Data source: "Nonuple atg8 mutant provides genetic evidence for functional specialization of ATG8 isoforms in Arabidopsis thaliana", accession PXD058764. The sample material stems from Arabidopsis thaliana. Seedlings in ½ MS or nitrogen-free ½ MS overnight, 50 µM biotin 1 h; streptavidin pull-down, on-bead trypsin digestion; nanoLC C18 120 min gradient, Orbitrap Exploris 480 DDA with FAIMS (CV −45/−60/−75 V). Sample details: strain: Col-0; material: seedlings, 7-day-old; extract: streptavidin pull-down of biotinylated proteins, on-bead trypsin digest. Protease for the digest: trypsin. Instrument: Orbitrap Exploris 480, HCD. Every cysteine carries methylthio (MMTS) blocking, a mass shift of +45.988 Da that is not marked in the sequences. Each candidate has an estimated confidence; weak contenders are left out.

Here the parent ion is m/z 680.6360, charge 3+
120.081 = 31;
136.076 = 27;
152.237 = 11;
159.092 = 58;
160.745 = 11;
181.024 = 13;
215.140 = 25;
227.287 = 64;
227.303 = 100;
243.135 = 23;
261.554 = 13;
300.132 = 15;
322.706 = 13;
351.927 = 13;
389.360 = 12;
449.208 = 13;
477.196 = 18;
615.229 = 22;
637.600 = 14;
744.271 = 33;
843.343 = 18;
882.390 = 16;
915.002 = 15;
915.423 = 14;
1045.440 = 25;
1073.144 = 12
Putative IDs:
#1 LEYPSEYITTVEGCFDK, probability 0.90
Mass error: -2.1 ppm
Matched intensity: 38%
Identified fragments: 120.08 imm(F) | 136.08 imm(Y) | 215.14 a2 | 243.14 b2 | 477.20 EYPS internal | 615.23 y5 | 744.27 y6 | 843.34 y7 | 882.39 b7 | 1045.44 y9